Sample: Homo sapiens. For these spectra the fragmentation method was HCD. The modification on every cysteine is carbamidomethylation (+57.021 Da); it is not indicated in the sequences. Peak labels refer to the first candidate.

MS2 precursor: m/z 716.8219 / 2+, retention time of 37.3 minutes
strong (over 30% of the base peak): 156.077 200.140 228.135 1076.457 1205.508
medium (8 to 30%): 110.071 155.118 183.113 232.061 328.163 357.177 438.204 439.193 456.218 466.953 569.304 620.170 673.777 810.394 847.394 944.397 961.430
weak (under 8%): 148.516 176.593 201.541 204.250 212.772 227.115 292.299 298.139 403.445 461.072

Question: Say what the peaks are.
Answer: {"156.08": "y1 +H", "227.12": "y2 +A", "328.16": "y3 +T", "456.22": "y4 +Q", "569.30": "y5 +L", "847.39": "y7 +DY", "961.43": "y8 +N", "1076.46": "y9 +D", "1205.51": "y10 +E", "228.14": "b2 +NL", "357.18": "b3 +E", "438.20": "y4-H2O", "439.19": "y4-NH3", "200.14": "a2", "110.07": "imm. H"}

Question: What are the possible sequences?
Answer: NLEDNDYLQTAH
Confidence: high

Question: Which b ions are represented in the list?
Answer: b2 and b3.